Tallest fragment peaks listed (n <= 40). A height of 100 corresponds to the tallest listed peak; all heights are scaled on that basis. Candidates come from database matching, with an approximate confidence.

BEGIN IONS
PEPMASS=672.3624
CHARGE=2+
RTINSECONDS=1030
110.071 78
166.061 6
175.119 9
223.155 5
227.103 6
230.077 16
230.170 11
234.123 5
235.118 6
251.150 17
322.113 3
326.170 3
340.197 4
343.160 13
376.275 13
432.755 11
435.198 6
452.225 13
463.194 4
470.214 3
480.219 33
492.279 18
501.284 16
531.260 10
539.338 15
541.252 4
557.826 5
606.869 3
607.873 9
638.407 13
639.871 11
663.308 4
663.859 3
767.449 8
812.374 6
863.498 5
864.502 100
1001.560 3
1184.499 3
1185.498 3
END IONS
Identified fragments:
- y5, 864.502
- imm. H, 110.071
- b4, 480.219
- y6-H2O++, 492.279
- int(IH), 251.150
- b2, 230.077
- y6++, 501.284
- y2, 539.338
- a4, 452.225
- b3, 343.160
- y1, 376.275
- y3, 638.407
- intact tag, 230.170
- y5++, 432.755
- y4, 767.449
- int(HP), 235.118
- int(PE), 227.103
- y7++, 557.826
- int(IH-CO), 223.155
- b4-NH3, 463.194
- y6, 1001.560
- int(PEV), 326.170
Possible identities:
  NDIHPEVYK(tmt)	99%
Modified residues: a TMT 6/10/11-plex tag on K9 | Calculated monoisotopic mass: 1342.7084 Da | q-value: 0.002 | Protein: Large ribosomal subunit protein bL31 (rpmE, A0A6P1ZBY8) | Residues: 3-11 | Neutral mass: 1342.710 Da | Residues whose order the peaks leave open: N1-D2

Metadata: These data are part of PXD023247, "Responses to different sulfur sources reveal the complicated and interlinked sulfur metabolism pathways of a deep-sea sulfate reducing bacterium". The sample material stems from Oceanidesulfovibrio marinus. Sample conditions: run type: fraction series; strain: CS1; material: cells. Proteins were subjected to digestion with trypsin. For these measurements the instrument was Q Exactive Plus and fragmentation was done by HCD.